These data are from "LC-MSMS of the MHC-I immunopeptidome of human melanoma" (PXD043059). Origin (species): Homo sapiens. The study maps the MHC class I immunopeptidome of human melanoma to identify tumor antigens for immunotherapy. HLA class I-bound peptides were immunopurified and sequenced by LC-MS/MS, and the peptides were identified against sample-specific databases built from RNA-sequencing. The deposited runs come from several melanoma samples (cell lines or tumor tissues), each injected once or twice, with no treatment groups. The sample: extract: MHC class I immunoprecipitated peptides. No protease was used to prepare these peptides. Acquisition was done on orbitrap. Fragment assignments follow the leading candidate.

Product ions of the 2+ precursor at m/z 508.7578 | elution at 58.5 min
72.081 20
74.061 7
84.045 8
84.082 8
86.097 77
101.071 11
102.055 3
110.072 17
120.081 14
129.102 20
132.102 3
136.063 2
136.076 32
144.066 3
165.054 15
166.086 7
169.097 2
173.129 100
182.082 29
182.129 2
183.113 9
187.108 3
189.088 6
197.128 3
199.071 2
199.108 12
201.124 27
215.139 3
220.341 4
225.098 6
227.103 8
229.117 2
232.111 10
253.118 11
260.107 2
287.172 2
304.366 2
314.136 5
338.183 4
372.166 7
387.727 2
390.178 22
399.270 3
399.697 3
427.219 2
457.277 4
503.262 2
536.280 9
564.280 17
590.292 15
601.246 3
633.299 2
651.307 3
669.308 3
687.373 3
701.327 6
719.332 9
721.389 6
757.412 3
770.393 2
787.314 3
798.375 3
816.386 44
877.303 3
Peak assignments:
* 173.129 = a2+
* 86.097 = imm. L/I
* 816.386 = y7+
* 201.124 = b2+
* 390.178 = y3+
* 72.081 = imm. V
* 564.280 = internal-PESIH
* 110.072 = imm. H
* 590.292 = y5+
* 120.081 = imm. F
* 199.108 = internal-PE-CO
* 253.118 = y2+
* 719.332 = y6+
* 183.113 = b2-H2O+
* 227.103 = internal-PE
* 84.045 = imm. E-H2O
* 74.061 = a1+
* 166.086 = y1+
* 372.166 = y3-H2O+
* 225.098 = internal-HS
* 701.327 = y6-H2O+
* 314.136 = internal-PES
* 338.183 = internal-SIH
* 102.055 = imm. E
* 651.307 = internal-PESIHS
* 197.128 = internal-VP
* 399.697 = y7-H2O++
* 798.375 = y7-H2O+
* 427.219 = b4+
* 503.262 = y4+
Proposed sequence: TVPESIHSF
Reliability: secure, 99%
PTMs: none; Formula: C46H69N11O15; Theoretical neutral mass: 1015.4975 Da; Explained intensity: 69%; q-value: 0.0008; From protein: Serine/threonine-protein kinase mTOR (MTOR, P42345); Protein's organism: Homo sapiens; Measured neutral mass: 1015.501 Da